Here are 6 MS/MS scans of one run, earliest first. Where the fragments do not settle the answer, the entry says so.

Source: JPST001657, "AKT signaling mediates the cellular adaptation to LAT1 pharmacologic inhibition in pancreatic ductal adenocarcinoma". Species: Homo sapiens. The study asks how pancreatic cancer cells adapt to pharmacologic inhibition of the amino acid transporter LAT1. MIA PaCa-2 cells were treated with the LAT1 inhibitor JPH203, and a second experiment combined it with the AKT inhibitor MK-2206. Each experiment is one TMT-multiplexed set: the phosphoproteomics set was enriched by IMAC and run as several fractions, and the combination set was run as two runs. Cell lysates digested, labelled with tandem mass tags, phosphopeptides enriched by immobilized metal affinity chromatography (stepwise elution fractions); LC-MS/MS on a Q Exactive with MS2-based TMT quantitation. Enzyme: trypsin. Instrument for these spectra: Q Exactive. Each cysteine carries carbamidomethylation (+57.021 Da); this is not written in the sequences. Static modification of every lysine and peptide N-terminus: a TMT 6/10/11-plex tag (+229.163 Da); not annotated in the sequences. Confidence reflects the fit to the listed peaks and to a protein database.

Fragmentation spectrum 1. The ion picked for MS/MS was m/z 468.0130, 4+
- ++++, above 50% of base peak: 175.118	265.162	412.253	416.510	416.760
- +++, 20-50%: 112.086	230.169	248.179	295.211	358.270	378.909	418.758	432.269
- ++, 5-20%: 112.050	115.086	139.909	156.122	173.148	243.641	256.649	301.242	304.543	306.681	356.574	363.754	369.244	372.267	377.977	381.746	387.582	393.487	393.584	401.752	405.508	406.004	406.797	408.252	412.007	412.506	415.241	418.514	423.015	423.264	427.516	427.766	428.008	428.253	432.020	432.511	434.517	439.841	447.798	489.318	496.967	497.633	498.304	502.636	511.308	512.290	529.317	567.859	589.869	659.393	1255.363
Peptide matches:
  RKPAM(+15.99)TT(+79.97)PTRR - 0.98
Theoretical neutral mass: 1868.0221 Da; Protein: Protein SCAF11 (SCAF11, Q99590); Residues: 312-322
Fragment annotation: 175.118 y1 +R, 432.269 y3 +TR, 529.317 y4 +P, 265.162 y4²⁺, 372.267 b2²⁺ +RK, 304.543 b4³⁺ +PA, 415.241 y3-NH3, 511.308 y4-H2O, 512.290 y4-NH3, 256.649 y4-NH3²⁺, 306.681 y5-H3PO4²⁺, 363.754 b2-NH3²⁺, 447.798 b4-NH3²⁺, 112.086 Imm-R-NH3, 230.169 whole tag

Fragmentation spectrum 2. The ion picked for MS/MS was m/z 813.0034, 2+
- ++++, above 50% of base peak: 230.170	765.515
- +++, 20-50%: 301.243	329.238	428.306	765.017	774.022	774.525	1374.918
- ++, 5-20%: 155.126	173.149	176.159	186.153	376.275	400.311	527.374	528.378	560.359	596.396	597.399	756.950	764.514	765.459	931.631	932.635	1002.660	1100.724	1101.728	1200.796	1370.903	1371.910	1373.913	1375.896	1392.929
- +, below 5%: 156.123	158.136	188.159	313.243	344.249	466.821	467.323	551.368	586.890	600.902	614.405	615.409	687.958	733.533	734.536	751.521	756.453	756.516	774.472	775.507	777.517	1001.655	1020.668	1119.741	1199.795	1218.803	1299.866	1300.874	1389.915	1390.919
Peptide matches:
  VVVS(+79.97)PTKK - 0.95
Theoretical neutral mass: 1623.9933 Da; Protein: Nucleolin (NCL, P19338); Residues: 64-71
Fragment annotation: 376.275 y1 +K, 733.533 y2 +K, 931.631 y4 +PT, 329.238 b1 +V, 428.306 b2 +V, 527.374 b3 +V, 596.396 b4-H3PO4, 301.243 a1, 400.311 a2, 230.170 whole tag

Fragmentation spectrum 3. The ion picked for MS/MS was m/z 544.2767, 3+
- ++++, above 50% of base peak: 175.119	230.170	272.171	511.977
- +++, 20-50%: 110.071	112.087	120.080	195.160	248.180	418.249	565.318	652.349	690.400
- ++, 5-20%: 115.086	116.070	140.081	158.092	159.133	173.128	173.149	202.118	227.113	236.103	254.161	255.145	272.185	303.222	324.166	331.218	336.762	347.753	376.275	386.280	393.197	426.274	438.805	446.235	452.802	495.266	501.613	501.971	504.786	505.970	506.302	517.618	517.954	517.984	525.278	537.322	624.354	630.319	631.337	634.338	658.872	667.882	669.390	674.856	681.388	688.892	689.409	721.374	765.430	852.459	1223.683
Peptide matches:
  TSFSLSRPSS(+79.97)PR - 0.95
Theoretical neutral mass: 1629.8079 Da; Protein: RNA exonuclease 1 homolog (REXO1, Q8N1G1); Residues: 905-916
Fragment annotation: 175.119 y1 +R, 272.171 y2 +P, 331.218 b1 +T, 418.249 b2 +S, 565.318 b3 +F, 652.349 b4 +S, 765.430 b5 +L, 852.459 b6 +S, 504.786 b7²⁺ +R, 158.092 y1-NH3, 254.161 y2-H2O, 255.145 y2-NH3, 525.278 y5-H3PO4, 634.338 b4-H2O, 631.337 b10-H3PO4²⁺, 303.222 a1, 537.322 a3, 624.354 a4, 112.087 Imm-R-NH3, 120.080 Imm-F, 230.170 whole tag

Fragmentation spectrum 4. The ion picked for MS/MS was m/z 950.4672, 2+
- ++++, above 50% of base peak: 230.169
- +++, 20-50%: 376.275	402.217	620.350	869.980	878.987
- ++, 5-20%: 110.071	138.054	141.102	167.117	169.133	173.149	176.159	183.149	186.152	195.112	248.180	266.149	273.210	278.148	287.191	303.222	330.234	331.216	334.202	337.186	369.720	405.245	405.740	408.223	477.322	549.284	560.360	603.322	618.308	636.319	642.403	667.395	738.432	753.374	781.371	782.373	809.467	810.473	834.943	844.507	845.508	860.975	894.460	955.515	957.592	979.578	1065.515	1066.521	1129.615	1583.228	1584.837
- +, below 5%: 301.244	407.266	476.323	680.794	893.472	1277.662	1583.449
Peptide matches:
  GDFS(+79.97)YIGNLM(+15.99)TK - 0.99
Theoretical neutral mass: 1898.9255 Da; Protein: Condensin complex subunit 3 (NCAPG, Q9BPX3); Residues: 387-398
Fragment annotation: 376.275 y1 +K, 477.322 y2 +T, 287.191 b1 +G, 402.217 b2 +D, 549.284 b3 +F, 560.360 y3-CH4SO, 844.507 y6-CH4SO, 957.592 y7-CH4SO, 618.308 b4-H3PO4, 781.371 b5-H3PO4, 894.460 b6-H3PO4, 1065.515 b8-H3PO4, 230.169 whole tag

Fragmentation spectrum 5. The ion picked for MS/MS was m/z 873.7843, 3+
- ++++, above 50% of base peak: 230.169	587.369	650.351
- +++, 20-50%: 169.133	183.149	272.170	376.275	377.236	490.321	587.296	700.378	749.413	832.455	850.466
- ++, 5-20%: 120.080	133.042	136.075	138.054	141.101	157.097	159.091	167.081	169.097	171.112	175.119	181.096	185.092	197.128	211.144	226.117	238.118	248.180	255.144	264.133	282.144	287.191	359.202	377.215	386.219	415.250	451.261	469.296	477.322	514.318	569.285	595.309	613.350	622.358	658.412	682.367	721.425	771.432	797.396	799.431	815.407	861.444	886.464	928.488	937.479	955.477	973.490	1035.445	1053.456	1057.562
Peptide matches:
  GLS(+79.97)SGWSSPLLPAPVCNPNK - 0.60
  GLSS(+79.97)GWSSPLLPAPVCNPNK - 0.35
The site of the modification is ambiguous.
Protein: PAS domain-containing serine/threonine-protein kinase (PASK, Q96RG2); Residues: 113-132
Fragment annotation (best match): 376.275 y1 +K, 490.321 y2 +N, 587.369 y3 +P, 861.444 y5 +CN, 1057.562 y7 +PV, 287.191 b1 +G, 469.296 b3-H3PO4, 613.350 b5-H3PO4, 799.431 b6-H3PO4, 886.464 b7-H3PO4, 973.490 b8-H3PO4, 1053.456 b8-H2O, 133.042 Imm-C(cam), 159.091 Imm-W, 230.169 whole tag

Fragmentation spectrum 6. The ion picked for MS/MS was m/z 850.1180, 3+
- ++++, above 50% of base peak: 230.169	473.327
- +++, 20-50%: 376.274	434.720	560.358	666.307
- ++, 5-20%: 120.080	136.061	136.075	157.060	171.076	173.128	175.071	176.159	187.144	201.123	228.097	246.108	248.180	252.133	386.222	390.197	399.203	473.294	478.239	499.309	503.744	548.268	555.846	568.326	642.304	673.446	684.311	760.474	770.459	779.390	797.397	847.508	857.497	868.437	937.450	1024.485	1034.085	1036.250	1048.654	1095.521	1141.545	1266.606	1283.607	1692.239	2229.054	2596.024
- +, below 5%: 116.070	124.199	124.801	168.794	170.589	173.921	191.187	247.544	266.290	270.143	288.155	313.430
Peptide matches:
  SS(+79.97)LSLASSASTISSLSSLSPK - 0.65
  S(+79.97)SLSLASSASTISSLSSLSPK - 0.25
The site of the modification is ambiguous.
Protein: Pleckstrin homology domain-containing family A member 4 (PLEKHA4, Q9H4M7); Residues: 8-28
Fragment annotation (best match): 376.274 y1 +K, 473.327 y2 +P, 560.358 y3 +S, 673.446 y4 +L, 760.474 y5 +S, 847.508 y6 +S, 684.311 b4, 797.397 b5 +L, 868.437 b6 +A, 386.222 b2-H3PO4, 499.309 b3-H3PO4, 666.307 b4-H2O, 779.390 b5-H2O, 770.459 b6-H3PO4, 857.497 b7-H3PO4, 937.450 b7-H2O, 1024.485 b8-H2O, 1095.521 b9-H2O, 1283.607 b11-H2O, 157.060 internal SS-H2O, 173.128 internal LS-CO, 175.071 internal SS, 201.123 internal LS, 228.097 internal ASS-H2O, 246.108 internal ASS, 270.143 internal ISS-H2O, 288.155 internal ISS, 230.169 whole tag